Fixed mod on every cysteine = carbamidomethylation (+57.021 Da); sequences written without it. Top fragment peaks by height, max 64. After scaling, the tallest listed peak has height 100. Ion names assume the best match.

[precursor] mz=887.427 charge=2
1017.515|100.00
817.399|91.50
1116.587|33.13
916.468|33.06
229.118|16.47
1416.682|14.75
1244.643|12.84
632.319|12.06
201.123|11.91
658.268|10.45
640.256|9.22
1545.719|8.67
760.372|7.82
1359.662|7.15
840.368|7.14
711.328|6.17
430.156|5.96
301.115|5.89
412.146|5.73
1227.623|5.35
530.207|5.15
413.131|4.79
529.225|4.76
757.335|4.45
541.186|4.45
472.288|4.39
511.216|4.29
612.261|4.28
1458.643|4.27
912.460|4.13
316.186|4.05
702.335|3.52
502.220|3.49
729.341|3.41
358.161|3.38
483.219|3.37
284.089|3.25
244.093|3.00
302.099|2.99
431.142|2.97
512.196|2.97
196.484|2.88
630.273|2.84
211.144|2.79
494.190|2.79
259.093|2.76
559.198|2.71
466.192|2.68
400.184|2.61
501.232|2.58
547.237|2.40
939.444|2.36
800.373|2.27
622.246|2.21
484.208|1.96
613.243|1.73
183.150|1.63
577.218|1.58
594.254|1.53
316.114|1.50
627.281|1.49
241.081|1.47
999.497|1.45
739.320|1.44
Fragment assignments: 183.150 = int(PL-28), 201.123 = a2, 211.144 = int(PL), 229.118 = b2, 241.081 = int(EE-18), 244.093 = int(DQ), 259.093 = int(EE), 284.089 = int(EGD-18), 301.115 = int(GDQ), 302.099 = int(EGD), 316.114 = int(EEG), 316.186 = y3, 358.161 = b3, 400.184 = int(GDQV), 430.156 = int(EGDQ), 431.142 = int(EEGD), 472.288 = y4, 502.220 = int(GQCR), 512.196 = b5-18, 530.207 = b5, 630.273 = a6, 632.319 = y5, 640.256 = b6-18, 658.268 = b6, 729.341 = a7, 739.320 = b7-18, 757.335 = b7, 760.372 = y6, 800.373 = y7-17, 817.399 = y7, 840.368 = b8-18, 916.468 = y8, 939.444 = b9-18, 999.497 = y9-18, 1017.515 = y9, 1116.587 = y10, 1227.623 = y11-17, 1244.643 = y11, 1359.662 = y12, 1416.682 = y13, 1545.719 = y14
Hits:
* VEEGDQVTVGQCRPLS, probability 0.99
Mods: only the fixed ones
Formula: C72H120N22O28S
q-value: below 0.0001
Measured neutral mass: 1772.839 Da
Specificity: one end was not made by the enzyme
Order taken from the database: V1-E2, P14-S16

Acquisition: Derived from Sordaria macrospora. The sample: strain: R19027 (wild type); genotype: wild type; genome: PRJNA391581; material: mycelium; time: 7 days; medium: BMM liquid medium; method: trypsin digestion, pH 8. Peptides were produced with trypsin as the protease.